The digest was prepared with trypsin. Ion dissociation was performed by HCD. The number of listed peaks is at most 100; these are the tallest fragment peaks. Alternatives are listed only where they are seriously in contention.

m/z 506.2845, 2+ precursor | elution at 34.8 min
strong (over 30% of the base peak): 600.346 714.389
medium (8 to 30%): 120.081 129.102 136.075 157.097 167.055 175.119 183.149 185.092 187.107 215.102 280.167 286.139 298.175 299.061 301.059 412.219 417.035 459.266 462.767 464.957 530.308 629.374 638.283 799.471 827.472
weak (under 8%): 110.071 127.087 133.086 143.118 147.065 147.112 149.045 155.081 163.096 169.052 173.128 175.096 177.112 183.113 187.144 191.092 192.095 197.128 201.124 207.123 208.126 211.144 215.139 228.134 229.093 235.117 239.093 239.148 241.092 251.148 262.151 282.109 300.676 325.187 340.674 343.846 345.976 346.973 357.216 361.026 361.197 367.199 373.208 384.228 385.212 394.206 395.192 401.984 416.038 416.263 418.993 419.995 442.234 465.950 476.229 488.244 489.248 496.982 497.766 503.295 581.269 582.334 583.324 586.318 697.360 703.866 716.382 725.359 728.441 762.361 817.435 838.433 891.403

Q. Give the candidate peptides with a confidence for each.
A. SPLNPSQLR
Reliability: 99%

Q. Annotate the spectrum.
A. 157.097: a2, 175.119: y1, 183.149: int(PL-CO), 185.092: b2, 211.144: int(PL), 228.134: int(LN), 280.167: b3-H2O, 298.175: b3, 300.676: y5²⁺, 325.187: int(PLN), 394.206: b4-H2O, 395.192: b4-NH3, 412.219: b4, 416.263: y3, 462.767: y8²⁺, 497.766: parent-NH3²⁺, 503.295: y4, 582.334: y5-H2O, 583.324: y5-NH3, 600.346: y5, 697.360: y6-NH3, 714.389: y6, 827.472: y7

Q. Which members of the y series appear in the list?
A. y1, y3, y4, y5, y6, y7 and y8.

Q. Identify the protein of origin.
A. Solute carrier family 23 member 3 (SLC23A3, Q6PIS1), residues 4 to 12.

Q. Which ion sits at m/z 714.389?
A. Assignment for m/z 714.389: y6, i.e. the last 6 residues (NPSQLR), charge 1+.